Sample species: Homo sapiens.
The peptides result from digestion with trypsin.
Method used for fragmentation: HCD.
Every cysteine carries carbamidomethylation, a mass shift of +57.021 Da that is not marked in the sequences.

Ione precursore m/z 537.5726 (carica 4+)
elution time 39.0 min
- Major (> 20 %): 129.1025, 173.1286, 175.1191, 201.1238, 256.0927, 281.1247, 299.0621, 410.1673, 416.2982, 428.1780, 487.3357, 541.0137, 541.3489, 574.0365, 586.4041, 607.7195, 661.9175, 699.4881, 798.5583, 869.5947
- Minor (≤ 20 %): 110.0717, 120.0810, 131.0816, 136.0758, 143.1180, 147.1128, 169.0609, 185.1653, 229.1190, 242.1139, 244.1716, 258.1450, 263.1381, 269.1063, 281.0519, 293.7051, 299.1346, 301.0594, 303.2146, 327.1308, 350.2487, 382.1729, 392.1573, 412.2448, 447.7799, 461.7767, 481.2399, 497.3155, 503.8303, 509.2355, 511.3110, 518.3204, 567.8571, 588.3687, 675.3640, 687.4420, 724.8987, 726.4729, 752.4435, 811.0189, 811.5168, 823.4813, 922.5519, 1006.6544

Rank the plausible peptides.
- [Gln->pyro-Glu]-QGSATVGLKSKTHAVLVALKR (99%)

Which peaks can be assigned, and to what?
175.1191  y1
303.2146  y2
416.2982  y3
487.3357  y4
244.1716  y4++
586.4041  y5
293.7051  y5++
699.4881  y6
350.2487  y6++
798.5583  y7
869.5947  y8
1006.6544  y9
503.8303  y9++
661.9175  y12++
811.0189  y15++
541.0137  y15+++
574.0365  y16+++
607.7195  y17+++
169.0609  b2
256.0927  b3
327.1308  b4
428.1780  b5
675.3640  b14++
724.8987  b15++
410.1673  b5-H2O
509.2355  b6-H2O
299.1346  a4
173.1286  int. TV-CO
201.1238  int. TV
258.1450  int. TVG
110.0717  Imm-H
541.3489  y15+++ 13C
811.5168  y15++ 13C

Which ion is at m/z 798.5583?
Peak m/z 798.5583 -> y7: the last 7 residues (VLVALKR), charge 1+.

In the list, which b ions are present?
b2, b3, b4, b5, b14 and b15.